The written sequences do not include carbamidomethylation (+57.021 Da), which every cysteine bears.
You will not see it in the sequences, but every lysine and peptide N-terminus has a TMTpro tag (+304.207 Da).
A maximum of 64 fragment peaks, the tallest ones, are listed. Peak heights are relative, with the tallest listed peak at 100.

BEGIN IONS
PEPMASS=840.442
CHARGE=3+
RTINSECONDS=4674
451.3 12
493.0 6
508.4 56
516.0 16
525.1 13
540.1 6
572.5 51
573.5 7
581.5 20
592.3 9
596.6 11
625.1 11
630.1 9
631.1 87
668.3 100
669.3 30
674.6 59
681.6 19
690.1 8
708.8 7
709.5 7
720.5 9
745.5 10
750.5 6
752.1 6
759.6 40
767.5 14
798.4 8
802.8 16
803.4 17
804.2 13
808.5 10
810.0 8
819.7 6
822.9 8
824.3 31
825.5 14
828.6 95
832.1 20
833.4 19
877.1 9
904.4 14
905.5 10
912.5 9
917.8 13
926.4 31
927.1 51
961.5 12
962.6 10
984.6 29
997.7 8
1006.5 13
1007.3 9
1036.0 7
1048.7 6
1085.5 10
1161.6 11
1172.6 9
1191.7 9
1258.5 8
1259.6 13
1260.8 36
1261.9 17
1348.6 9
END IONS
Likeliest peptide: TDQALAGSLVSSTCGVCGK (confidence 99%)
Mods: only the fixed ones | Bonds covered: 14 of 18 | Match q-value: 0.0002 | Source protein: MICAL-like protein 2 (MICALL2, Q8IY33) | Observed mass: 2518.304 Da | Stretches of unproven order: T1-A4, S8-L9
Marked peaks: 451.3 y1, 508.4 y2, 668.3 y3, 767.5 y4, 824.3 y5, 984.6 y6, 493.0 y6++, 1085.5 y7, 1172.6 y8, 1259.6 y9, 808.5 y13++, 720.5 b4, 833.4 b5, 904.4 b6, 961.5 b7, 1161.6 b9, 581.5 b9++, 1260.8 b10, 631.1 b10++, 674.6 b11++, 877.1 b15++, 926.4 b16++, 1006.5 b17++, 750.5 y4-NH3, 572.5 b9-H2O++, 708.8 b12-H2O++, 759.6 b13-H2O++, 997.7 b17-H2O++, 669.3 y3 M+1, 825.5 y5 M+1, 1261.9 b10 M+1

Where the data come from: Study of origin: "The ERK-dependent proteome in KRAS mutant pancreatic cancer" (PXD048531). Sampled organism(s): Homo sapiens. Sample conditions: material: cultured cells; health: pancreatic ductal adenocarcinoma (KRAS mutant); extract: total peptides (global proteome); multiplexed conditions: SCH772984 1 uM vs vehicle (DMSO), 1 h and 24 h; fraction: 8. Proteins were cut into peptides with trypsin. Fragmentation was carried out by CID, with Orbitrap Fusion Lumos as the instrument. Fragments were measured at unit resolution, so match them within 0.5 m/z.